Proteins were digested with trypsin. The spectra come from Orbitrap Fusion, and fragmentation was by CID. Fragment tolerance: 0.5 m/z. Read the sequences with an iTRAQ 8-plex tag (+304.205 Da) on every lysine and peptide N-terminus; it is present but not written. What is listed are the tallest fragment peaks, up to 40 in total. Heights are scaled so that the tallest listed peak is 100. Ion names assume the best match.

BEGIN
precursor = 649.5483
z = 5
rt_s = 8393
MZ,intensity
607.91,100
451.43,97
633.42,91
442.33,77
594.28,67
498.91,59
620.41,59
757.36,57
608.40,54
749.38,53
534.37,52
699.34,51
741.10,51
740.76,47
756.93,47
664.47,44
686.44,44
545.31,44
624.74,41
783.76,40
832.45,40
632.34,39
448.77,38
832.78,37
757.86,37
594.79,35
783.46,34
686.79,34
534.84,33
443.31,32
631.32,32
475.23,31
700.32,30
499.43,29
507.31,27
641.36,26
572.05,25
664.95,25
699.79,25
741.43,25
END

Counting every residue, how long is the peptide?
Length: 19 residues.

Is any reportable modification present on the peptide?
Yes, the peptide has oxidation on M5 and oxidation on M15.

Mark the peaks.
451.43 -> y1 +K | 572.05 -> y9^3 | 507.31 -> b2 +SD | 620.41 -> b3 +L | 749.38 -> b4 +E

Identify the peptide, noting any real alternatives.
SDLEM[Oxidation]QYETLQEELM[Oxidation]ALKK
Est. probability: 99%

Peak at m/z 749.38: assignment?
mz=749.38; ion=b4; description=the first 4 residues (SDLE), charge 1+

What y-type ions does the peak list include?
y1 and y9.

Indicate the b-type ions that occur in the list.
b2, b3 and b4.